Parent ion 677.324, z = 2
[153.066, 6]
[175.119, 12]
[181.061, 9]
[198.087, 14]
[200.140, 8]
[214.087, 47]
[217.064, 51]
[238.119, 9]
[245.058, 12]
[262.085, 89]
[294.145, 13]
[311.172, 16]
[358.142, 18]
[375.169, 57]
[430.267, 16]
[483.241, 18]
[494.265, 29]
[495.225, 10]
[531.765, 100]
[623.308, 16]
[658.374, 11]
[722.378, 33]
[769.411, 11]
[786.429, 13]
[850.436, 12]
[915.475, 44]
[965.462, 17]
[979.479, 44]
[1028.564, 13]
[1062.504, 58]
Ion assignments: 494.265 (y4) | 623.308 (y5) | 722.378 (y6) | 850.436 (y7) | 979.479 (y8) | 262.085 (b2) | 375.169 (b3) | 430.267 (y4-CH4SO) | 658.374 (y6-CH4SO) | 915.475 (y8-CH4SO) | 1028.564 (y9-CH4SO) | 198.087 (b2-CH4SO) | 245.058 (b2-NH3) | 311.172 (b3-CH4SO) | 358.142 (b3-NH3)
Peptide: M(+15.99)NLEQVESM(+15.99)IK [0.99]
Mods: oxidation on M1 and oxidation on M9 | Bond coverage: 6 of 10 | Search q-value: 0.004 | Measured neutral mass: 1352.633 Da | Residues the ladder does not order: M1-N2, S8-K11

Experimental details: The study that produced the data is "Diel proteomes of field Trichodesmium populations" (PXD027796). Recorded for this sample: organism: Trichodesmium; material: colonies of mixed morphology; setting: open ocean surface, subtropical Atlantic; extract: SDS protein extract, tryptic digest. Digestion enzyme: trypsin. Which instrument? Q Exactive HF.